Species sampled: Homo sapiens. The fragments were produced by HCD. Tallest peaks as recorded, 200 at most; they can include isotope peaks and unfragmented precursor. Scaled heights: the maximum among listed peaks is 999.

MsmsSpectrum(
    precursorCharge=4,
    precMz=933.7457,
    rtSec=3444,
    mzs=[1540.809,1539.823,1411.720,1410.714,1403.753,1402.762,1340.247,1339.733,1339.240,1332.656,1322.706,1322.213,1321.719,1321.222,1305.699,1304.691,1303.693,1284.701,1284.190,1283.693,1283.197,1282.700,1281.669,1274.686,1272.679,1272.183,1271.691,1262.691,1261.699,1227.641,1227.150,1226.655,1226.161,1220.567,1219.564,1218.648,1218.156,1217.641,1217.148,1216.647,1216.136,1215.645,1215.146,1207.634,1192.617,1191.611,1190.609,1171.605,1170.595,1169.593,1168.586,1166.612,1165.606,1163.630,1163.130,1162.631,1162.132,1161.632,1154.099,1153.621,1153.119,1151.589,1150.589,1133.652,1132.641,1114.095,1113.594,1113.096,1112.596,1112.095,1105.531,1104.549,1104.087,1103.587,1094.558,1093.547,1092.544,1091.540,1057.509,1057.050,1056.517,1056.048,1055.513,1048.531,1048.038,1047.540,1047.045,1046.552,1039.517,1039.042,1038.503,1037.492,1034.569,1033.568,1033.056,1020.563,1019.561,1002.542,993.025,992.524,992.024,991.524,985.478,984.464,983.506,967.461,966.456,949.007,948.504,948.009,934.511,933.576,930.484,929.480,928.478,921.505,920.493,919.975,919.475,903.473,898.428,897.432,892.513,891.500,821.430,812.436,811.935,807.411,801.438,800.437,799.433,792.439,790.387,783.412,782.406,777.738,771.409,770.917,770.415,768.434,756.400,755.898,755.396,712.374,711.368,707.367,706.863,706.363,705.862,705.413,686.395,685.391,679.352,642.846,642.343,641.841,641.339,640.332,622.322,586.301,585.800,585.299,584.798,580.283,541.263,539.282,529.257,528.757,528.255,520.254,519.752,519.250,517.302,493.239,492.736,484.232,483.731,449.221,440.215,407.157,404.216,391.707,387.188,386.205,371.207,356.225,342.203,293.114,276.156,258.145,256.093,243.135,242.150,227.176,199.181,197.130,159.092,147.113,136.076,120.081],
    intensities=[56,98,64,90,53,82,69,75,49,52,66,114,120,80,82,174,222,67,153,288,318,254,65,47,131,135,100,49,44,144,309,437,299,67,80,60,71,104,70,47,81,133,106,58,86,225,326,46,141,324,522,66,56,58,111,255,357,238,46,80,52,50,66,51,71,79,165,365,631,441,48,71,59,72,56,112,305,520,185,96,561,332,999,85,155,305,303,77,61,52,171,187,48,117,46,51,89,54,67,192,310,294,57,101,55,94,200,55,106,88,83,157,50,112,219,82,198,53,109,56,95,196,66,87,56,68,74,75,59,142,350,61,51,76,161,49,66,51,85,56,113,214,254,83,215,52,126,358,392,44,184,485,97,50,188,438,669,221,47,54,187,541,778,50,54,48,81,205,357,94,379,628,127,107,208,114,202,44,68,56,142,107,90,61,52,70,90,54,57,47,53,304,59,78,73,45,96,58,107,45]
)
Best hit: PPSASTVAADSAILEVLQSNIQHVLVYENPALQEK
ID confidence: almost certain, 99%
Molecular formula: C165H267N43O55 | Theoretical neutral mass: 3730.9418 Da | Precursor mass error: +3.2 ppm | Intensity explained: 62% | Cleavages seen: 26 of 34 | Measured neutral mass: 3730.954 Da
Ions assigned: 147.11: y1, 276.16: y2, 404.22: y3, 517.30: y4, 685.39: y6, 799.43: y7, 928.48: y8, 1091.54: y9, 1190.61: y10, 1303.69: y11, 1402.76: y12, 1539.82: y13, 770.42: y13^2, 948.01: y16^2, 991.52: y17^2, 1112.10: y19^2, 1161.63: y20^2, 1226.16: y21^2, 1282.70: y22^2, 1339.24: y23^2, 440.22: b5, 541.26: b6, 640.33: b7, 711.37: b8, 782.41: b9, 897.43: b10, 984.46: b11, 1055.51: b12, 1168.59: b13, 1281.67: b14, 1410.71: b15, 1165.61: b23^2, 1215.15: b24^2, 1271.69: b25^2, 1321.22: b26^2, 258.15: y2-H2O, 386.21: y3-H2O, 387.19: y3-NH3, 391.71: y7-NH3^2, 1046.55: y18-H2O^2, 1047.05: y18-NH3^2, 1103.59: y19-NH3^2, 1153.12: y20-NH3^2, 622.32: b7-H2O, 966.46: b11-H2O, 1037.49: b12-H2O, 1150.59: b13-H2O, 199.18: internal-IL-CO, 227.18: internal-IL, 242.15: internal-LQ, 243.14: internal-LE, 293.11: internal-YE, 342.20: internal-LEV, 407.16: internal-YEN, 539.28: internal-PALQE, 136.08: imm. Y, 686.40: y6 M+1, 712.37: b8 M+1, 770.92: y13^2 M+1, 783.41: b9 M+1, 800.44: y7 M+1, 801.44: y7 M+2, 898.43: b10 M+1, 929.48: y8 M+1, 930.48: y8 M+2, 948.50: y16^2 M+1, 949.01: y16^2 M+2, 967.46: b11-H2O M+1, 992.02: y17^2 M+1, 992.52: y17^2 M+2, 993.03: y17^2 M+3, 1038.50: b12-H2O M+1, 1047.54: y18-NH3^2 M+1, 1048.04: y18-NH3^2 M+2, 1048.53: y18-NH3^2 M+3, 1056.52: b12 M+1, 1092.54: y9 M+1, 1093.55: y9 M+2, 1094.56: y9 M+3, 1104.09: y19-NH3^2 M+1, 1112.60: y19^2 M+1, 1113.10: y19^2 M+2, 1113.59: y19^2 M+3, 1151.59: b13-H2O M+1, 1153.62: y20-NH3^2 M+1, 1162.13: y20^2 M+1, 1162.63: y20^2 M+2, 1163.13: y20^2 M+3, 1169.59: b13 M+1, 1170.60: b13 M+2, 1171.61: b13 M+3, 1191.61: y10 M+1, 1192.62: y10 M+2, 1215.65: b24^2 M+1, 1226.66: y21^2 M+1, 1227.15: y21^2 M+2, 1227.64: y21^2 M+3, 1272.18: b25^2 M+1, 1272.68: b25^2 M+2, 1283.20: y22^2 M+1, 1283.69: y22^2 M+2, 1284.19: y22^2 M+3, 1304.69: y11 M+1, 1305.70: y11 M+2, 1321.72: b26^2 M+1, 1322.21: b26^2 M+2, 1322.71: b26^2 M+3, 1339.73: y23^2 M+1, 1403.75: y12 M+1, 1411.72: b15 M+1